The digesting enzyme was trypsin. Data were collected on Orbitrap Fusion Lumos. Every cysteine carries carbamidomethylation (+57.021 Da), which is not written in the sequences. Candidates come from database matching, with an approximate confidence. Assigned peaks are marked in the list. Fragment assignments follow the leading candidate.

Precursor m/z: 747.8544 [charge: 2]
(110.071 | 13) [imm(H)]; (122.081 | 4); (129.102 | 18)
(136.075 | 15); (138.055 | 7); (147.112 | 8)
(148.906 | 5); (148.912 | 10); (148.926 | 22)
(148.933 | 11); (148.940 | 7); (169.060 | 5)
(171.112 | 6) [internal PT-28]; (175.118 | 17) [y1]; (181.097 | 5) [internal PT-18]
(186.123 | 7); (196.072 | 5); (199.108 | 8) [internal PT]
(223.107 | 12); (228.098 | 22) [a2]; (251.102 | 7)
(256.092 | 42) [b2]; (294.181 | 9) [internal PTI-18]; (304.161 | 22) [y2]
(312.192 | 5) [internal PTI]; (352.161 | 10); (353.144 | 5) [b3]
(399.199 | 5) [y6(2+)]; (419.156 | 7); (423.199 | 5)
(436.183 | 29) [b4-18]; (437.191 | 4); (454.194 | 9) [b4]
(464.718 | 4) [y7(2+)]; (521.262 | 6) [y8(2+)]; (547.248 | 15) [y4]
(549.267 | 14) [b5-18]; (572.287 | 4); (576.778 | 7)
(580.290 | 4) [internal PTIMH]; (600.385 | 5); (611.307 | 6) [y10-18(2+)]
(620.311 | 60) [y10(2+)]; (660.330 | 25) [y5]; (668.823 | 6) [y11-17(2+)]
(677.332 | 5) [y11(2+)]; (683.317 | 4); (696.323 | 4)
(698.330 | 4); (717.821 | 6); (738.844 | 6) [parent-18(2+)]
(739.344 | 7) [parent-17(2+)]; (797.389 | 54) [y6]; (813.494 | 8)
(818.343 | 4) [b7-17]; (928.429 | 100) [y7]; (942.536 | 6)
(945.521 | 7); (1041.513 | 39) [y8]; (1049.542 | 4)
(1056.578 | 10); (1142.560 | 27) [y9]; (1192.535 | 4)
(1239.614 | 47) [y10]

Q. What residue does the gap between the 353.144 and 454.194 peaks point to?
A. The gap equals 101.050 and corresponds to threonine (T), which has a residue mass of 101.048.

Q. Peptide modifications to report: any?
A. Yes, the peptide is modified: an acetaldehyde adduct on the N-terminus.

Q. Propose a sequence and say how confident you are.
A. (+26.02)-DNPTIMHLNEER
Confidence: 0.85
Not ruled out: none